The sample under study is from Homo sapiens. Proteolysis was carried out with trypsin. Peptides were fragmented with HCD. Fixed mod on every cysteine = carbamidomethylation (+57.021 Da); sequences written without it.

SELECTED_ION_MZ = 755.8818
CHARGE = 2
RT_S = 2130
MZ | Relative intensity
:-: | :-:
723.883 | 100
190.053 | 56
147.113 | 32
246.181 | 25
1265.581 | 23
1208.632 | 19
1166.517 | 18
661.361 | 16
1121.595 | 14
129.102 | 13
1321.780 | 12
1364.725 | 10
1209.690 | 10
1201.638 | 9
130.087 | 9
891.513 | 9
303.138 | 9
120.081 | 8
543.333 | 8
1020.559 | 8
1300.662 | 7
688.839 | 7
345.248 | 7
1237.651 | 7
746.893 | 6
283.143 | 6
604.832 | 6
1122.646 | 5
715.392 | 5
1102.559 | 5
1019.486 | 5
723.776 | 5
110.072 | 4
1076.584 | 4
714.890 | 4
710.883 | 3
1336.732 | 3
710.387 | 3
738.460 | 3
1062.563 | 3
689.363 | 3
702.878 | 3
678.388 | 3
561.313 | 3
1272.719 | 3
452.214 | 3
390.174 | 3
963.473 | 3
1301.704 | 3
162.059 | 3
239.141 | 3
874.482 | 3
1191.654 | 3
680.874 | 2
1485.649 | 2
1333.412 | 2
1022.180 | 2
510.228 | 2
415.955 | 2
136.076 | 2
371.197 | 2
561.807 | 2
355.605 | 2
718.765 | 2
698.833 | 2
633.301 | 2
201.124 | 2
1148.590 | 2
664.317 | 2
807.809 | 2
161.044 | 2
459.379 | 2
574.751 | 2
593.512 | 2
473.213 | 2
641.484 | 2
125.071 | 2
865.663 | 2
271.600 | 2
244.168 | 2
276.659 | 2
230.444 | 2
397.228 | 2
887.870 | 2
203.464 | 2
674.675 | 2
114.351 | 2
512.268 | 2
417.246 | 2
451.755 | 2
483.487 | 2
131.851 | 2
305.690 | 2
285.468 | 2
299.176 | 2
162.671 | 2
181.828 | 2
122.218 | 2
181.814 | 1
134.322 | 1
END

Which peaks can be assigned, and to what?
723.88	precursor-CH4SO²⁺
190.05	b1
147.11	y1
246.18	y2
1265.58	b11
1208.63	y11
1166.52	b10
661.36	y12²⁺
1121.60	y10
129.10	y1-H2O
130.09	y1-NH3
891.51	y8
303.14	b2
120.08	imm F
1020.56	y9
1300.66	b12-CH4SO
345.25	y3
678.39	y6
390.17	b3
162.06	a1
239.14	b2-CH4SO
874.48	y8-NH3
510.23	b9²⁺
633.30	b11²⁺
201.12	internal LS
574.75	b10-H2O²⁺
473.21	b4-H2O

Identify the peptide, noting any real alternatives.
(+42.01)-M(+15.99)LSTEGREGFVVK
Est. probability: 99%

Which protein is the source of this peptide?
Heterogeneous nuclear ribonucleoprotein H2 (HNRNPH2, P55795), residues 2 to 14.